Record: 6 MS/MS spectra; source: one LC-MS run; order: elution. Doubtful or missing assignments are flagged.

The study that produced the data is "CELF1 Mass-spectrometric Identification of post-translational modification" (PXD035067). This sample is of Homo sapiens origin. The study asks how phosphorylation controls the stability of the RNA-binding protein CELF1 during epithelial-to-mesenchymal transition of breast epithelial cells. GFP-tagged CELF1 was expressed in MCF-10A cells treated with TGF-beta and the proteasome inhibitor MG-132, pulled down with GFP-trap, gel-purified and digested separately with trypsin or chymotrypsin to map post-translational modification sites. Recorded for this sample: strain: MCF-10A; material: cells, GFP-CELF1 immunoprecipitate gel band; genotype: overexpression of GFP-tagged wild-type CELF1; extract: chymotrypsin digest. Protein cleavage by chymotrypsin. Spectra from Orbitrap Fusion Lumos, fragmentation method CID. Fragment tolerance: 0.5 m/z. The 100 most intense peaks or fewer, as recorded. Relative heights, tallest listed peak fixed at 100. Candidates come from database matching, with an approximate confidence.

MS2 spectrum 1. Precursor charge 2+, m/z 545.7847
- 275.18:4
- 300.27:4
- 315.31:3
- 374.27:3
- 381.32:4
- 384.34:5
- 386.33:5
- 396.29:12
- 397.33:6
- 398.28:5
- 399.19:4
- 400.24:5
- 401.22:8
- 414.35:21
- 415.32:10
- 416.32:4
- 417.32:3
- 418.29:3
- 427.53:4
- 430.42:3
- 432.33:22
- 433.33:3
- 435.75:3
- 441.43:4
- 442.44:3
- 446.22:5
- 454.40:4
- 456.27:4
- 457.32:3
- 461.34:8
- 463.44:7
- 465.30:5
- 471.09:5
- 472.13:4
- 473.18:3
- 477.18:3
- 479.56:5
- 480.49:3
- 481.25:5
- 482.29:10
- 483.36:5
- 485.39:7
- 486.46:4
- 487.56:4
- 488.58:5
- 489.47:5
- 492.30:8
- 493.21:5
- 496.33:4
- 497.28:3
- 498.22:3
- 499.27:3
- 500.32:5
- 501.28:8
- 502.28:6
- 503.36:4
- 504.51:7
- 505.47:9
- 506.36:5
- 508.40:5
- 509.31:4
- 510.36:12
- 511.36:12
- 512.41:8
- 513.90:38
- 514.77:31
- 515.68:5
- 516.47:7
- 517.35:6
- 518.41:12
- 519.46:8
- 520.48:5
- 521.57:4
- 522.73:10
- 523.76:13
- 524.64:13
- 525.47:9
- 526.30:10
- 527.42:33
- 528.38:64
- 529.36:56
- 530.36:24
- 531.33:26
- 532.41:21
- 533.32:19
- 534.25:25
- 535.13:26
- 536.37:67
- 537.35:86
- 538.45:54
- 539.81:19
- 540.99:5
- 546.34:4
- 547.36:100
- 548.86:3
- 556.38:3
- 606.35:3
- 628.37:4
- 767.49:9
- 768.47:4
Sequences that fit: no reliable match
Observed mass: 1089.555 Da

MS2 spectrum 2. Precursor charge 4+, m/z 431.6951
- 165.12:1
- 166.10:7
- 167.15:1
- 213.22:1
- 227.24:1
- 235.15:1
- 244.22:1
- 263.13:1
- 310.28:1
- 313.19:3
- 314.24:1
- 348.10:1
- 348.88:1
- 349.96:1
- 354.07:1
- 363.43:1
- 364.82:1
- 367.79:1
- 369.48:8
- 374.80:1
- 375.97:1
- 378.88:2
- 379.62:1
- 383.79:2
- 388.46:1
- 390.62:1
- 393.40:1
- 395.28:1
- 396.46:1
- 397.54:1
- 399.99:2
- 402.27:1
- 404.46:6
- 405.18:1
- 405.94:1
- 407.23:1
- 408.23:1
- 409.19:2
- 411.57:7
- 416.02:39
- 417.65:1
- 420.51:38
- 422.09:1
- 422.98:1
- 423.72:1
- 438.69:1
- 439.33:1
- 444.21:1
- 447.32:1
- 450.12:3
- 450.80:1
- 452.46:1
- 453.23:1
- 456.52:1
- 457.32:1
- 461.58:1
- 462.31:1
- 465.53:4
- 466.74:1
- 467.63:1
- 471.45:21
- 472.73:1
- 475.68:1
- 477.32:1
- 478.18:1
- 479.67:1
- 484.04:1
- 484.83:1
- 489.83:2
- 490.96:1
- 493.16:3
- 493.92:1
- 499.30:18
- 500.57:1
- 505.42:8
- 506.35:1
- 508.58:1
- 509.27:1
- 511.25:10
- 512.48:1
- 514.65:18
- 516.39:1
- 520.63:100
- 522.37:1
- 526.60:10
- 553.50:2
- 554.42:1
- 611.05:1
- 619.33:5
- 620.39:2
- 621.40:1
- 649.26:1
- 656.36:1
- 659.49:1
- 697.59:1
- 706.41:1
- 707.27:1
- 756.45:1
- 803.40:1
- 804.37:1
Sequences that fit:
#1 SRYPDHM[Oxidation]KQHDFF | 98%
Error: -3.5 ppm
Bond coverage: 5 of 12
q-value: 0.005
From protein: Green fluorescent protein (GFP, P42212)
Location: 72-84
Observed mass: 1722.751 Da
Assigned peaks:
m/z 166.10: y1
m/z 313.19: y2
m/z 411.57: y6++
m/z 553.50: y8++
m/z 369.48: y8+++
m/z 619.33: b5
m/z 378.88: b6++
m/z 471.45: b11+++
m/z 520.63: b12+++
m/z 514.65: b12-H2O+++ or b12-NH3+++
m/z 620.39: b5 iso1

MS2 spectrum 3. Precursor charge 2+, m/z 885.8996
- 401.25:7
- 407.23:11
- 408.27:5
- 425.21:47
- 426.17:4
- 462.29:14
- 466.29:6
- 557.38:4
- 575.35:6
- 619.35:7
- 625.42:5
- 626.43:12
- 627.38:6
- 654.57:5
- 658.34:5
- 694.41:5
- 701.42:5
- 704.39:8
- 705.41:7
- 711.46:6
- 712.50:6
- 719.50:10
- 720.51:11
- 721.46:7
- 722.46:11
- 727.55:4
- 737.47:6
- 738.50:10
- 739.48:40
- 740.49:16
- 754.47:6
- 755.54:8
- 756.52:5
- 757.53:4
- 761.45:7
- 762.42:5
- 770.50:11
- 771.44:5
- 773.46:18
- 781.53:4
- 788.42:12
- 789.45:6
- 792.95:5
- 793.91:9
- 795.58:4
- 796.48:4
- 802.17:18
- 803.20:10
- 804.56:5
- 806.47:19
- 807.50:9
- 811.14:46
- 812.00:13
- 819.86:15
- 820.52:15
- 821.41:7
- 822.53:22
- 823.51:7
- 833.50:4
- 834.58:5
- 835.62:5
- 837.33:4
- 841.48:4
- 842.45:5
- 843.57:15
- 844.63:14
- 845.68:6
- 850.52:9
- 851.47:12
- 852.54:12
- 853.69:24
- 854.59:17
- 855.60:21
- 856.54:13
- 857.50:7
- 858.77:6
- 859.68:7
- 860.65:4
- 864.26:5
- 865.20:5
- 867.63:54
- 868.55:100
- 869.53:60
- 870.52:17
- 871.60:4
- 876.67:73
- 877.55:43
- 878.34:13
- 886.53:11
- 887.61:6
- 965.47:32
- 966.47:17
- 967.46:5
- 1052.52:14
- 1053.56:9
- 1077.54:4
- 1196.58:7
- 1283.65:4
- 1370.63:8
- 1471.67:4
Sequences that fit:
#1 SVLTSSGSSPSSSSSNSVN | 99%
Error: -3.9 ppm
Bond coverage: 9 of 18
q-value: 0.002
From protein: CUGBP Elav-like family member 1 (CELF1, Q92879)
Location: 292-310
Observed mass: 1769.785 Da
Assigned peaks:
m/z 694.41: y7
m/z 781.53: y8
m/z 868.55: y9
m/z 965.47: y10
m/z 1052.52: y11
m/z 1196.58: y13
m/z 1283.65: y14
m/z 1370.63: y15
m/z 1471.67: y16
m/z 401.25: b4
m/z 575.35: b6
m/z 719.50: b8
m/z 806.47: b9
m/z 1077.54: b12
m/z 851.47: y9-NH3
m/z 557.38: b6-H2O
m/z 701.42: b8-H2O
m/z 788.42: b9-H2O
m/z 876.67: parent-H2O++
m/z 789.45: b9-H2O iso1
m/z 807.50: b9 iso1
m/z 869.53: y9 iso1
m/z 966.47: y10 iso1
m/z 1053.56: y11 iso1

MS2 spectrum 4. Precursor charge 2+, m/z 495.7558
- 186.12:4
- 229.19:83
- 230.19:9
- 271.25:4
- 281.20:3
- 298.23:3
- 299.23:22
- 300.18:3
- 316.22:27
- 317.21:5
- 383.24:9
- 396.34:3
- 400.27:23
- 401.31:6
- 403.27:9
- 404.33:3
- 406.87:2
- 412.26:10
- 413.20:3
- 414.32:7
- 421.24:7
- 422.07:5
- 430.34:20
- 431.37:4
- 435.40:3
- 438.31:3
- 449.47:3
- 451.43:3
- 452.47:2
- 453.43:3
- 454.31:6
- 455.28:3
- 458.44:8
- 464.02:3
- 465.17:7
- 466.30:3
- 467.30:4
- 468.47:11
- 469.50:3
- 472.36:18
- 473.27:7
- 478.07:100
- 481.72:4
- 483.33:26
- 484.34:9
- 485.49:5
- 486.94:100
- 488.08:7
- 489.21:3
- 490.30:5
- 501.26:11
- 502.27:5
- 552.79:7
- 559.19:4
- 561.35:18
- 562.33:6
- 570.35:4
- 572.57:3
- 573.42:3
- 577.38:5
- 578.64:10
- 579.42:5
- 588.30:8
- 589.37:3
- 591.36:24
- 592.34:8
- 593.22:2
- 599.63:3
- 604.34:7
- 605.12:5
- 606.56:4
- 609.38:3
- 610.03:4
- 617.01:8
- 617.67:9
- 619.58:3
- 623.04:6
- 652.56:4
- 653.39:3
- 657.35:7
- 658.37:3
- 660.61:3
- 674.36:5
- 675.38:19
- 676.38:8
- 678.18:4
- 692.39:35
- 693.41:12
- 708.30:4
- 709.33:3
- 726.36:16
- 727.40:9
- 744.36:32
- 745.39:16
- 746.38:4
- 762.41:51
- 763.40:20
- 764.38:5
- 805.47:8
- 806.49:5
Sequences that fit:
#1 NALTTSSSPL | 99%
Error: -5.9 ppm
Bond coverage: 7 of 9
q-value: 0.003
From protein: CUGBP Elav-like family member 1 (CELF1, Q92879)
Location: 282-291
Observed mass: 989.497 Da
Assigned peaks:
m/z 229.19: y2
m/z 316.22: y3
m/z 403.27: y4
m/z 490.30: y5
m/z 591.36: y6
m/z 692.39: y7
m/z 805.47: y8
m/z 186.12: b2
m/z 299.23: b3
m/z 400.27: b4
m/z 501.26: b5
m/z 588.30: b6
m/z 675.38: b7
m/z 762.41: b8
m/z 298.23: y3-H2O
m/z 674.36: y7-H2O
m/z 281.20: b3-H2O
m/z 383.24: b4-NH3
m/z 483.33: b5-H2O
m/z 570.35: b6-H2O
m/z 657.35: b7-H2O
m/z 744.36: b8-H2O
m/z 271.25: a3
m/z 486.94: parent-H2O++
m/z 401.31: b4 iso1
m/z 404.33: y4 iso1
m/z 484.34: b5-H2O iso1
m/z 589.37: b6 iso1
m/z 592.34: y6 iso1
m/z 676.38: b7 iso1
m/z 693.41: y7 iso1
m/z 763.40: b8 iso1
m/z 806.49: y8 iso1

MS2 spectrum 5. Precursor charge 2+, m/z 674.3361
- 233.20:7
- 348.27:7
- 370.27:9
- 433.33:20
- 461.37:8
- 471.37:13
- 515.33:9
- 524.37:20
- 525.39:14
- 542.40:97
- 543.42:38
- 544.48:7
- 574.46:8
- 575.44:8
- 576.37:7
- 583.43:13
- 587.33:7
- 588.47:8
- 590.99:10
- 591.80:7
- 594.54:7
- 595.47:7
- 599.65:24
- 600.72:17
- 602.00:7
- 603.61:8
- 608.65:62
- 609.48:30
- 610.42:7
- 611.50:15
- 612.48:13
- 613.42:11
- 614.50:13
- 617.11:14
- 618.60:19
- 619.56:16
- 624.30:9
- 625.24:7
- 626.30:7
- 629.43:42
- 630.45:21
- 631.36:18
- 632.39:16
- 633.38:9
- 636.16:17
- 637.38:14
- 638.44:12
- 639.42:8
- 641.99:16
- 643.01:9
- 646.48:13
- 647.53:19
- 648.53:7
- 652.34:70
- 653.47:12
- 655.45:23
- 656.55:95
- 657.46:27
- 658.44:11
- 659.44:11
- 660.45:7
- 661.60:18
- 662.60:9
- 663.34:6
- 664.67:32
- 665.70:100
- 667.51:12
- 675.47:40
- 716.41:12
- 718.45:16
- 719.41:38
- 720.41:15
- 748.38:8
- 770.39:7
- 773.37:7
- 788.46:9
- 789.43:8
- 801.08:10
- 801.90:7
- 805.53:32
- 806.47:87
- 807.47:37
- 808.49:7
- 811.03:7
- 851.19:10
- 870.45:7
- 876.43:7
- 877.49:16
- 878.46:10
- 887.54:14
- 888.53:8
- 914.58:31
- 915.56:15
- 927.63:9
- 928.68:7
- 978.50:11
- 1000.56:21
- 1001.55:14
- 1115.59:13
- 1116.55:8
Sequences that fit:
#1 LQQTASSGNLN[Deamidated]TL | 95%
Error: -7.5 ppm
Bond coverage: 9 of 12
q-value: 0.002
From protein: CUGBP Elav-like family member 1 (CELF1, Q92879)
Location: 235-247
Observed mass: 1346.658 Da
Assigned peaks:
m/z 233.20: y2
m/z 348.27: y3
m/z 461.37: y4
m/z 632.39: y6
m/z 719.41: y7
m/z 806.47: y8
m/z 877.49: y9
m/z 978.50: y10
m/z 370.27: b3
m/z 471.37: b4
m/z 542.40: b5
m/z 629.43: b6
m/z 716.41: b7
m/z 773.37: b8
m/z 887.54: b9
m/z 1000.56: b10
m/z 1115.59: b11
m/z 788.46: y8-H2O
m/z 524.37: b5-H2O
m/z 870.45: b9-NH3
m/z 665.70: parent-H2O++
m/z 543.42: b5 iso1
m/z 630.45: b6 iso1
m/z 720.41: y7 iso1
m/z 807.47: y8 iso1
m/z 878.46: y9 iso1
m/z 888.53: b9 iso1
m/z 1001.55: b10 iso1
m/z 1116.55: b11 iso1

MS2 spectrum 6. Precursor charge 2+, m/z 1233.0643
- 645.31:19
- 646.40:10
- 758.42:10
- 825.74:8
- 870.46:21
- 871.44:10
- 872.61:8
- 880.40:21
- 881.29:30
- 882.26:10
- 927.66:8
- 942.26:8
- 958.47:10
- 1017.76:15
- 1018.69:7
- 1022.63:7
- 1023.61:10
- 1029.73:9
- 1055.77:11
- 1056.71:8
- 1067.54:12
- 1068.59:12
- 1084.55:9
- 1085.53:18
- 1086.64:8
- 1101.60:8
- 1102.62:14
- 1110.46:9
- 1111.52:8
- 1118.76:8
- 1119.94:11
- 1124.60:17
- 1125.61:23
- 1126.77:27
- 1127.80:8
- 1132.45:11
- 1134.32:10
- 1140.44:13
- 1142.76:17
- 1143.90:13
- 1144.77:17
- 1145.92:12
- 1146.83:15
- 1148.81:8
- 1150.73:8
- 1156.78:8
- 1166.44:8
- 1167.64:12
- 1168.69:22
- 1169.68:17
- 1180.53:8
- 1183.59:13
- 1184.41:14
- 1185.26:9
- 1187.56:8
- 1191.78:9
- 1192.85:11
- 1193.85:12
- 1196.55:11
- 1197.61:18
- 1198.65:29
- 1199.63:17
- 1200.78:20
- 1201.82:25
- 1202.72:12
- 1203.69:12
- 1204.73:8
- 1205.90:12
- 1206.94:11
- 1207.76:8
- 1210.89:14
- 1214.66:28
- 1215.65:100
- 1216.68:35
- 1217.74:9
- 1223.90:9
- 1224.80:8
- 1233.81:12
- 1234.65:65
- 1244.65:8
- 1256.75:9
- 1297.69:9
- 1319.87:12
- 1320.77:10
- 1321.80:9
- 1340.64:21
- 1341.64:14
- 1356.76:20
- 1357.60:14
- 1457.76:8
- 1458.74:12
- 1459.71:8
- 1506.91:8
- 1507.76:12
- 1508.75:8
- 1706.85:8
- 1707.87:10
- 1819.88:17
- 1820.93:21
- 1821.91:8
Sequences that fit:
#1 ADHYQQNTPIGDGPVLLPDN[Deamidated]HY | 20%
#2 ADHYQQN[Deamidated]TPIGDGPVLLPDNHY | 5%
#3 something else | 75%
Observed mass: 2464.114 Da
Assigned peaks for the leading candidate:
m/z 1125.61: y10
m/z 1297.69: y12
m/z 1507.76: y14
m/z 958.47: b8
m/z 1168.69: b10
m/z 1340.64: b12
m/z 1706.85: b16
m/z 1819.88: b17
m/z 1197.61: y21++ or a11
m/z 1169.68: b10 iso1
m/z 1341.64: b12 iso1
m/z 1508.75: y14 iso1
m/z 1707.87: b16 iso1
m/z 1820.93: b17 iso1